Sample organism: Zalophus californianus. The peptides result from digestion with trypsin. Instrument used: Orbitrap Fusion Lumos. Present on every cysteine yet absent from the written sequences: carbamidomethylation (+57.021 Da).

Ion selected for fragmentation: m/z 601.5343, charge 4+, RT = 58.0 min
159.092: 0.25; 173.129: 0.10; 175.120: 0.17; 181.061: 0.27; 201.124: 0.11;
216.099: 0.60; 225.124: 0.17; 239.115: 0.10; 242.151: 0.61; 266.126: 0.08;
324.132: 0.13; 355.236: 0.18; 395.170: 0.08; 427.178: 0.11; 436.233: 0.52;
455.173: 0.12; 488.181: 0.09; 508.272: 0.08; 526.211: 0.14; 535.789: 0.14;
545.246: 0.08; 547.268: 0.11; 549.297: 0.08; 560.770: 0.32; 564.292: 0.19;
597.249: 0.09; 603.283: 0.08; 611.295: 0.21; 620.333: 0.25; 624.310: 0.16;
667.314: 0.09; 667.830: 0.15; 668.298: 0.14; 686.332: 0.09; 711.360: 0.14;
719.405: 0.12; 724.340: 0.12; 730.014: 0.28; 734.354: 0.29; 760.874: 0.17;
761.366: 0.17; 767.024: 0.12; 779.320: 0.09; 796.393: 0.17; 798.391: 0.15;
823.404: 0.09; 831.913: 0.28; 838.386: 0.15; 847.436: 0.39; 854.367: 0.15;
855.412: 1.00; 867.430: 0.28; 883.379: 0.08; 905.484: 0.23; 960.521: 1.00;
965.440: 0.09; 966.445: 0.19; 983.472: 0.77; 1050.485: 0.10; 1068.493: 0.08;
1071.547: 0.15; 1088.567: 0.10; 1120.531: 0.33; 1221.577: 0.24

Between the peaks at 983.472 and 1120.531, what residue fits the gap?
Observed 137.059, residue mass 137.059, matched to histidine (H).

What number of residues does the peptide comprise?
22 residues in total.

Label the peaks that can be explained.
y1 +R	175.12
y4 +GGF	436.23
y5 +Q	564.29
y6 +F	711.36
y7 +S	798.39
y8 +G	855.41
y9 +Q	983.47
y10 +H	1120.53
y10++	560.77
y11 +T	1221.58
y11++	611.30
y12++ +L	667.83
y13++ +W	760.87
y14++ +A	796.39
y15++ +A	831.91
y16++ +A	867.43
y17+++ +H	624.31
y19+++ +AD	686.33
y20+++ +M	730.01
b2 +SQ	216.10
b9	883.38
y5-NH3	547.27
y8-NH3	838.39
y9-NH3	966.45
y15-NH3++	823.40
internal TH	239.12
internal HQ	266.13
internal ADH	324.13
internal ADHA	395.17
internal MADH	455.17
imm W	159.09

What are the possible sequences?
* SQMADHAAAWLTHQGSFQGGFR, almost certain
Likely interfering peptide: IQLINNMLDK [z=2] - b2 242.15, b3 355.24, y6 734.35, y7 847.44, y8 960.52